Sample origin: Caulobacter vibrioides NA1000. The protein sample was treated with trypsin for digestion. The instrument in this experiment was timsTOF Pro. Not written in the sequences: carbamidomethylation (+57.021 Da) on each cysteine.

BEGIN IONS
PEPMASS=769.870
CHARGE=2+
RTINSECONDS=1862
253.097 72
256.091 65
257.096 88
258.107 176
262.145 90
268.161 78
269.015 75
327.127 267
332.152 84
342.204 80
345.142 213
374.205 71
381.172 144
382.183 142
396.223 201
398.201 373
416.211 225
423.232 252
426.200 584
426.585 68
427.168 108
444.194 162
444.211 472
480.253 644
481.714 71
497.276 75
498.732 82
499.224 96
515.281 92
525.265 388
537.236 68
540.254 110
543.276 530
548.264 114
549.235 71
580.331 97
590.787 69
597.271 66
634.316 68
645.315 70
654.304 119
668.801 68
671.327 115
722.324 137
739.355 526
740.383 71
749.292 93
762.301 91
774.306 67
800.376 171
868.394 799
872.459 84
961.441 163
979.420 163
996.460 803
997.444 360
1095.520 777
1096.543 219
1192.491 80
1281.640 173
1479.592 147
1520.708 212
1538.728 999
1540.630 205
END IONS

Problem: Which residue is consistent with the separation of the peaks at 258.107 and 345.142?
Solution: The gap equals 87.035 and corresponds to serine (S), which has a residue mass of 87.032.

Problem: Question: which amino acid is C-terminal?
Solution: Arginine, symbol R.

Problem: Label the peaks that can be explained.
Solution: 258.107 -> b3, 327.127 -> b4-H2O, 345.142 -> b4, 416.211 -> a5, 423.232 -> y3, 426.200 -> b5-H2O, 444.211 -> b5, 480.253 -> y4, 498.732 -> y8²⁺, 515.281 -> a6, 525.265 -> b6-H2O, 543.276 -> b6, 548.264 -> y9²⁺, 654.304 -> b7-NH3, 671.327 -> b7, 722.324 -> y6-NH3, 739.355 -> y6, 800.376 -> b8, 868.394 -> y7, 979.420 -> y8-NH3, 996.460 -> y8, 1095.520 -> y9, 1281.640 -> y11, 1538.728 -> p

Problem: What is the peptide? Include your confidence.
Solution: AGESVVQECVGFTR
Reliability: very strong

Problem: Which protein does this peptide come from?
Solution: histidine kinase (CCNA_03333, A0A0H3CD01), residues 210 to 223.